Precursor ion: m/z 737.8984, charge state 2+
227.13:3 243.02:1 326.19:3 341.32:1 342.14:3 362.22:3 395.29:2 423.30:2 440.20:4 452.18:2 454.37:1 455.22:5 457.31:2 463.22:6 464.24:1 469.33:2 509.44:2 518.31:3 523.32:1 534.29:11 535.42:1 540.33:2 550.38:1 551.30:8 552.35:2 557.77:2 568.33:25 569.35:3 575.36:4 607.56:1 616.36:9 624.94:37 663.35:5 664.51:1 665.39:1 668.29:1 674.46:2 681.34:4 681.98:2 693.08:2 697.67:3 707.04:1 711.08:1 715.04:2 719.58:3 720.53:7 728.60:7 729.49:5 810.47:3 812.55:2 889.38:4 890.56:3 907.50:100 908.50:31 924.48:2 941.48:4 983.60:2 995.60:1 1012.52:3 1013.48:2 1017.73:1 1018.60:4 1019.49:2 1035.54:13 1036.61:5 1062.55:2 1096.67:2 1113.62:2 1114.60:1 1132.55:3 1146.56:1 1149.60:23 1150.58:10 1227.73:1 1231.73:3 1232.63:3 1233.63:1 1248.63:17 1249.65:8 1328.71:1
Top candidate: IIVNQPFEATNTK
ID confidence: confident, 99%
Competing matches: none found
Modifications: none
Formula: C66H107N17O21
Calculated mass: 1473.7827 Da
Precursor error: -0.3 ppm
Cleavages seen: 11 of 12
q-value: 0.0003
Order not fixed by the main ion series: N11-T12
Annotation: 227.13 b(2) | 326.19 b(3) | 362.22 y(3) | 440.20 b(4) | 463.22 y(4) | 464.24 y(4) 13C | 518.31 y(9) 2+ | 534.29 y(5) | 535.42 y(5) 13C | 540.33 a(5) | 551.30 b(5)-NH3 | 552.35 b(5)-NH3 13C | 568.33 b(5) | 569.35 b(5) 13C | 575.36 y(10) 2+ | 624.94 y(11) 2+ | 663.35 y(6) | 664.51 y(6) 13C | 681.34 y(12) 2+ | 810.47 y(7) | 812.55 b(7) | 889.38 y(8)-H2O | 907.50 y(8) | 908.50 y(8) 13C | 924.48 b(8)-NH3 | 941.48 b(8) | 1012.52 b(9) | 1013.48 b(9) 13C | 1035.54 y(9) | 1036.61 y(9) 13C | 1113.62 b(10) | 1114.60 b(10) 13C | 1132.55 y(10)-NH3 | 1149.60 y(10) | 1150.58 y(10) 13C | 1248.63 y(11) | 1249.65 y(11) 13C | 1328.71 b(12)

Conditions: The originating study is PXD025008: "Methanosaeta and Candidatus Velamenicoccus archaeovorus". Experimental condition: run type: fraction series; organism: Methanosaeta and Candidatus Velamenicoccus archaeovorus (enrichment culture); material: cells; medium: methanogenic medium with limonene as carbon source; fraction: gel slice 10. Proteolysis: trypsin. The instrument in this experiment was LTQ Orbitrap Velos; ions were fragmented by CID. Fragments were measured at unit resolution, so match them within 0.5 m/z.